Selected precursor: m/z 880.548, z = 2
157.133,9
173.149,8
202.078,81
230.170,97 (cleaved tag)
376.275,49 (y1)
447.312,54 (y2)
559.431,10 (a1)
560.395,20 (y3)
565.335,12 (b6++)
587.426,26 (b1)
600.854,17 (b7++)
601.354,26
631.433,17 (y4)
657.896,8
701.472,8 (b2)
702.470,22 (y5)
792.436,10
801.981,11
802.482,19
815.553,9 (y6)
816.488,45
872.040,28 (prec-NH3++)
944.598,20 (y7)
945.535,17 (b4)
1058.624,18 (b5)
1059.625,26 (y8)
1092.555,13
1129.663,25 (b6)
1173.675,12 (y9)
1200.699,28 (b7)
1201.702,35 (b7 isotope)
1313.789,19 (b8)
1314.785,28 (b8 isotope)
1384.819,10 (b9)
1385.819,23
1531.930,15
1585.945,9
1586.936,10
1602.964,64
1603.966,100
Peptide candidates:
1. [TMT6plex]-K[TMT6plex]NDEIAAIAK[TMT6plex]: very high
Mods: a TMT 6/10/11-plex tag on the N-terminus, a TMT 6/10/11-plex tag on K1 and a TMT 6/10/11-plex tag on K10 | Explained intensity: 57% | Observed mass: 1759.081 Da | Order not shown by the fragments: none

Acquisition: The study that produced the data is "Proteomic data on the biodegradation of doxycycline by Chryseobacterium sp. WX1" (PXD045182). The sample was sourced from Chryseobacterium sp. P567. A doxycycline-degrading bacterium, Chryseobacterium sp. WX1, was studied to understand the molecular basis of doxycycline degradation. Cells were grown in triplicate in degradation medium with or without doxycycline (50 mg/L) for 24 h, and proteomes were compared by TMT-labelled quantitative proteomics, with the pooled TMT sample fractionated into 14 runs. The sample: strain: WX1; material: cells; time: 24 h; medium: doxycycline degradation medium. The digest was prepared with trypsin. The mass spectrometer used was Orbitrap Exploris 480, with HCD as the fragmentation method.